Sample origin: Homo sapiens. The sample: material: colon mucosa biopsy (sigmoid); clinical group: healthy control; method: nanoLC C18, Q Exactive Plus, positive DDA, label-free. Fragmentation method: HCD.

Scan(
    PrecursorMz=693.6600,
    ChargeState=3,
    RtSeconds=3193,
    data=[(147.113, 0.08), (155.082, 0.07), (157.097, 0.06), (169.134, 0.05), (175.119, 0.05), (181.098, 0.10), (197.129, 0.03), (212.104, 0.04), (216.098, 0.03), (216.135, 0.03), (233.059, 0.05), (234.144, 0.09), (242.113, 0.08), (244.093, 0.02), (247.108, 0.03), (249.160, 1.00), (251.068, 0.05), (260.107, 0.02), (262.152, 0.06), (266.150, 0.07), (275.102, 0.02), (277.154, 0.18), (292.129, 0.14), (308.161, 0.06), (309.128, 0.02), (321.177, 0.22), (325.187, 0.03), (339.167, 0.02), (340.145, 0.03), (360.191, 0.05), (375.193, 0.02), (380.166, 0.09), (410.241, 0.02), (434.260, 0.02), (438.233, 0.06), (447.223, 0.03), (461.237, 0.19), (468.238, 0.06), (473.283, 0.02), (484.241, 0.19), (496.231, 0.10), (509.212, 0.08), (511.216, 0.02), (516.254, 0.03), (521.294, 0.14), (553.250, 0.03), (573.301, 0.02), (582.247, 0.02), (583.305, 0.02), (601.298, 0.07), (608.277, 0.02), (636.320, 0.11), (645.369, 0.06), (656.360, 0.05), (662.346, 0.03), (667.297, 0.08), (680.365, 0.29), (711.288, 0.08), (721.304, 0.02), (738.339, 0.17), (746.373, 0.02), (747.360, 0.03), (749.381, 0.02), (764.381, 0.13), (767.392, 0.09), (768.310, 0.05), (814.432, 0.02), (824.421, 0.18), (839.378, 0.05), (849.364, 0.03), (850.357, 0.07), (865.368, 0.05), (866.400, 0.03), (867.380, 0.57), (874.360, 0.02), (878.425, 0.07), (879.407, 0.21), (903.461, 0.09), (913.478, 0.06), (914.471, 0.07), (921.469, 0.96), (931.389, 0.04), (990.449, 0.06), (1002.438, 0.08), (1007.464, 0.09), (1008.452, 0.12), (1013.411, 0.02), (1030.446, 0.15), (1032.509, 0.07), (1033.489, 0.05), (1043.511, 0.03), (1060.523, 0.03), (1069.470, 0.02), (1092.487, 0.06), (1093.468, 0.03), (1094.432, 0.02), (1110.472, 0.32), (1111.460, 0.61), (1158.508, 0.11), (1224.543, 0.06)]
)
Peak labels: {"147.113": "y1 +K", "234.144": "y2 +S", "321.177": "y3 +S", "484.241": "y4 +Y", "583.305": "y5 +V", "680.365": "y6 +P", "767.392": "y7 +S", "824.421": "y8 +G", "921.469": "y9 +P", "461.237": "y9^2", "990.449": "y18^2", "260.107": "b2 +VC(cam)", "496.231": "b4 +VH", "553.250": "b5 +G", "667.297": "b6 +N", "738.339": "b7 +A", "867.380": "b8 +E", "1030.446": "b9 +Y", "1158.508": "b10 +Q", "216.135": "y2-H2O", "662.346": "y6-H2O", "749.381": "y7-H2O", "375.193": "y7-H2O^2", "903.461": "y9-H2O", "1032.509": "y10-NH3", "516.254": "y10-H2O^2", "721.304": "b7-NH3", "849.364": "b8-H2O", "850.357": "b8-NH3", "1013.411": "b9-NH3", "468.238": "a4", "839.378": "a8", "155.082": "int. PG", "169.134": "int. PV-CO", "197.129": "int. PV", "242.113": "int. PGS", "292.129": "int. YQ", "309.128": "int. HGN", "339.167": "int. PGSP", "360.191": "int. PVY", "380.166": "int. HGNA", "438.233": "int. PGSPV", "447.223": "int. SPVY", "601.298": "int. PGSPVY"}
Plausible peptides:
1. VC(cam)VHGNAEYQPGSPVYSSK [0.99]
Modified residues: carbamidomethylation on C2
Theoretical neutral mass: 2077.9527 Da
Error: +2.6 ppm
Protein match: Mucin-2 (MUC2, Q02817)
Protein positions: 5035-5053
Protein's organism: Homo sapiens
Neutral mass: 2077.958 Da
Residues the ladder does not order: V3-H4